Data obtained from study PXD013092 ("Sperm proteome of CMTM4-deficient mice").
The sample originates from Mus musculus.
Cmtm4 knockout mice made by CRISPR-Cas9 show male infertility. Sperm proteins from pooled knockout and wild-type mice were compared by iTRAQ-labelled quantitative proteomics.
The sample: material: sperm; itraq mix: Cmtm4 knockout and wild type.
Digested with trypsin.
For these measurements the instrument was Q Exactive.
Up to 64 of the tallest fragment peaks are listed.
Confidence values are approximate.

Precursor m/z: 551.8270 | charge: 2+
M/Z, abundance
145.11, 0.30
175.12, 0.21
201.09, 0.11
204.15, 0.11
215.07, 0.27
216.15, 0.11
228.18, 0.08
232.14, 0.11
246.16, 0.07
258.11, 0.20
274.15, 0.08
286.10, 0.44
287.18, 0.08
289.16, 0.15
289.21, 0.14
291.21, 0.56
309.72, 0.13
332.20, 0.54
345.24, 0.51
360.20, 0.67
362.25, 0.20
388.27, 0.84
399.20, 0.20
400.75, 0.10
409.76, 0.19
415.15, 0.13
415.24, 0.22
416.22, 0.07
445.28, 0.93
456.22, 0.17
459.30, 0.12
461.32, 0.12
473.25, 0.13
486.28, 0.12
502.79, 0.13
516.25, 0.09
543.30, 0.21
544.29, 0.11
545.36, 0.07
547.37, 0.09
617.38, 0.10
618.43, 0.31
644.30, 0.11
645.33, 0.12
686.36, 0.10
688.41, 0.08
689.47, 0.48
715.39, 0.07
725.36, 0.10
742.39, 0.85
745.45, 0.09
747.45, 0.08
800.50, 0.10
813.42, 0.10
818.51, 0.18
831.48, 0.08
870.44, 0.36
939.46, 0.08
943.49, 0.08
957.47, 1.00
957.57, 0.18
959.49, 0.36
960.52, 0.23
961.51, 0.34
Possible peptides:
1) [iTRAQ4plex]-AAQASAAPK[iTRAQ4plex]: very high
Molecular formula: C42[13C]6H83N13[15N]2O14
Bonds covered: 7 of 8
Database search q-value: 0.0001
Source protein: ATP synthase F(1) complex catalytic subunit beta, mitochondrial (Atp5f1b, P56480)
Location: 47-55
Neutral mass: 1101.639 Da
Interpreted peaks:
y1+ +K[iTRAQ4plex]	291.21
y2+ +P	388.27
y3+ +A	459.30
y5+ +SA	617.38
y6+ +A	688.41
b1+ +[iTRAQ4plex]-A	216.15
b2+ +A	287.18
b3+ +Q	415.24
b4+ +A	486.28
b7+ +SAA	715.39
whole tag	145.11